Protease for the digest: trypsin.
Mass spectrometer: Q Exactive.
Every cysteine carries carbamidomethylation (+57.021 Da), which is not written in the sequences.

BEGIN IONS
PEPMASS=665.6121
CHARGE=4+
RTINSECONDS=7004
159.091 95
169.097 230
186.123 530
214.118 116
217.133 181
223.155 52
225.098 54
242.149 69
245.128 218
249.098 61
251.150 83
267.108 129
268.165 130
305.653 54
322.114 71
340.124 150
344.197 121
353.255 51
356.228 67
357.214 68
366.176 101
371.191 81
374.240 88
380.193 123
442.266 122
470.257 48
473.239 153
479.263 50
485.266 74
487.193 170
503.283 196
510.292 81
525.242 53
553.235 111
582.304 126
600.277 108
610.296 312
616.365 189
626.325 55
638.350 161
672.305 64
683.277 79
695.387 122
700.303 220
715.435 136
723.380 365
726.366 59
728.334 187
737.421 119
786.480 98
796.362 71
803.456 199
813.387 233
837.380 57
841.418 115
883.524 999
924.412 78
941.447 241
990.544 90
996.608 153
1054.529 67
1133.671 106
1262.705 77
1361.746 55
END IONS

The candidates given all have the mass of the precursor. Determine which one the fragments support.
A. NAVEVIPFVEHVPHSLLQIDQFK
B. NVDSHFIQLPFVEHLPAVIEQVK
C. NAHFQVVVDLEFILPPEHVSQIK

Option B, NVDSHFIQLPFVEHLPAVIEQVK.

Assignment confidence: 99%
Interpreted peaks:
ion	m/z
int. PA	169.097
a2	186.123
b2	214.118
int. PF-CO	217.133
int. HL-CO	223.155
int. SH	225.098
int. IQ	242.149
int. PF	245.128
int. EH-H2O	249.098
int. HL	251.150
int. EH	267.108
int. PAV	268.165
int. DSH-H2O	322.114
int. DSH	340.124
int. PFV	344.197
y3-H2O	356.228
y3-NH3	357.214
int. VEH	366.176
int. IEQ	371.191
y3	374.240
int. EHL	380.193
y8^2	442.266
int. VIEQ	470.257
int. PFVE	473.239
int. VEHL	479.263
y4-H2O	485.266
int. DSHF	487.193
y4	503.283
int. PAVIE	510.292
a5	525.242
b5	553.235
int. PFVEH	610.296
y5	616.365
int. PAVIEQ	638.350
a6	672.305
b6-NH3	683.277
b6	700.303
y6	715.435
int. PFVEHL	723.380
y7	786.480
b7-NH3	796.362
y14^2	803.456
b7	813.387
y8	883.524
b8-NH3	924.412
b8	941.447
y9	996.608
b9	1054.529
y10	1133.671
y11	1262.705